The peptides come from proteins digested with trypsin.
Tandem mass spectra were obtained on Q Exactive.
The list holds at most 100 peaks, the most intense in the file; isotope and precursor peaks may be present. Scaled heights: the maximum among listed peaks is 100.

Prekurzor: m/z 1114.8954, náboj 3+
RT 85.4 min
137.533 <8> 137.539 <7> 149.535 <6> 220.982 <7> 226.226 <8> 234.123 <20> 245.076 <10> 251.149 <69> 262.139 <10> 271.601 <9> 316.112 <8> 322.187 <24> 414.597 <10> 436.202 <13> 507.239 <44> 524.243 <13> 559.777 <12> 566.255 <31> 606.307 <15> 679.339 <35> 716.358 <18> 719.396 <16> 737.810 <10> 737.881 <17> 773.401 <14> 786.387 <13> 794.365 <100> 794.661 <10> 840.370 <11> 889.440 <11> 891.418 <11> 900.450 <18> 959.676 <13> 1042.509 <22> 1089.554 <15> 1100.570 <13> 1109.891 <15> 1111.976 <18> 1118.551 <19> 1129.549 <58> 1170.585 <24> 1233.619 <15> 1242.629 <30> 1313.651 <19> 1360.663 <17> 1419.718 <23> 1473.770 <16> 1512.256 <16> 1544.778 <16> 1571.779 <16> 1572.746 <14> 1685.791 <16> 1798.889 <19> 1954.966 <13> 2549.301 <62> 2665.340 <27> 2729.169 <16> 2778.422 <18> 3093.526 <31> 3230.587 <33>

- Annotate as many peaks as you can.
  y2	262.139
y4	436.202
y5	507.239
y6	606.307
y7	719.396
y10	1042.509
y11	1129.549
y12	1242.629
y16	1685.791
y17	1798.889
y25	2549.301
b2	251.149
b3	322.187
b5	566.255
b6	679.339
b7	794.365
b8	891.418
b11	1118.551
b11^2	559.777
b13	1360.663
b15	1544.778
internal DE	245.076
internal ADE	316.112

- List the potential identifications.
  IHADEIDPLGGLELAIDEQAISADHLVASSDK (confident)

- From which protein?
  Imidazolonepropionase (hutI, P64417), residues 241 to 272.

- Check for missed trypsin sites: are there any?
  No missed sites.